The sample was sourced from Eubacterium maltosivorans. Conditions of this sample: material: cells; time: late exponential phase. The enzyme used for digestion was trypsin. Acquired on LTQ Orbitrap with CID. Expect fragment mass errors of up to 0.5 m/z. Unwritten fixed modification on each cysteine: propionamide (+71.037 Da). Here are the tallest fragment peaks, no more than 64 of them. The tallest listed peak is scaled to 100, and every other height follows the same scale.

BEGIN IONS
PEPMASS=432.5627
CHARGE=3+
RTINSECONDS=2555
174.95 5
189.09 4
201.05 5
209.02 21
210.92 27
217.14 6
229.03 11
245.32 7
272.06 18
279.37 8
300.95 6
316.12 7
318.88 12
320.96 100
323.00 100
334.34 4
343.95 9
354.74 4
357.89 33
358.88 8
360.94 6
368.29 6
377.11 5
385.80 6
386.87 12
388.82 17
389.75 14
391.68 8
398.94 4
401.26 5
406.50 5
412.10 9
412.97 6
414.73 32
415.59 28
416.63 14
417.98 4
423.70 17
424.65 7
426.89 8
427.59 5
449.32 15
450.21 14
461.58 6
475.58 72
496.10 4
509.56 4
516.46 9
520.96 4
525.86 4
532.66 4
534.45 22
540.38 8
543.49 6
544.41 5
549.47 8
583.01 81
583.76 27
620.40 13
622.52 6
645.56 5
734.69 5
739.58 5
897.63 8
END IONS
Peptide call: MPGLPKEPAAER
Match probability: 95%
Modified residues: none; Formula: C56H94N16O17S; Intensity explained: 19%; Cleavages seen: 4 of 11; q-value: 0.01; Species: Eubacterium maltosivorans; Observed mass: 1294.666 Da
Explained peaks:
201.05 → a(2)
229.03 → b(2)
272.06 → y(5)++
391.68 → y(7)-H2O++
426.89 → parent-H2O+++
449.32 → y(8)++
534.45 → y(10)++
543.49 → y(5)
583.01 → y(11)++
897.63 → y(8)